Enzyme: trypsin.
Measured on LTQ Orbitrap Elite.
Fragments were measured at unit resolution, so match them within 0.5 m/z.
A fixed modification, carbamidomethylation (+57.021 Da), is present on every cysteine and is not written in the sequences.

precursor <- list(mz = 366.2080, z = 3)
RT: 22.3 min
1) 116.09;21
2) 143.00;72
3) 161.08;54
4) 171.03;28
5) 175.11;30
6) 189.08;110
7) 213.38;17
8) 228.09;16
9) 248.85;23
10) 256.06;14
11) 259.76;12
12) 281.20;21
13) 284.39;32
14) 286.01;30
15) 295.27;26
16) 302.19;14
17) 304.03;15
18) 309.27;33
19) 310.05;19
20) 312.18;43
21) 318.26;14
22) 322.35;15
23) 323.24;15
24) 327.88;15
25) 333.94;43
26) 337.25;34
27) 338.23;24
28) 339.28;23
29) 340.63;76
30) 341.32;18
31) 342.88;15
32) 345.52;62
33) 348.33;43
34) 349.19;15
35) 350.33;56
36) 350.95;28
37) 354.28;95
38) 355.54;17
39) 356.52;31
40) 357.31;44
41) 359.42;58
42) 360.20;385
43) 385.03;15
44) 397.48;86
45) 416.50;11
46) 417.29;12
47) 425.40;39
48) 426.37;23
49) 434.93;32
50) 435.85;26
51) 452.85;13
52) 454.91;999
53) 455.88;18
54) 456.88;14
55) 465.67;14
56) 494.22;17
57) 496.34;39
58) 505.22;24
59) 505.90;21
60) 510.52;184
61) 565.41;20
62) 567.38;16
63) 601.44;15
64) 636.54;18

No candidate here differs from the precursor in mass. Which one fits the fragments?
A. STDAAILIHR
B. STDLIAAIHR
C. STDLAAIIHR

Choice B, STDLIAAIHR. Matches among the b and y ions: 9 for A, 16 for B and 11 for C.

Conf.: 99%
Fragment ions:
  161.08 a2+
  175.11 y1+
  189.08 b2+
  312.18 y2+
  360.20 prec-H2O+++
  397.48 y7++
  425.40 y3+
  454.91 y8++
  496.34 y4+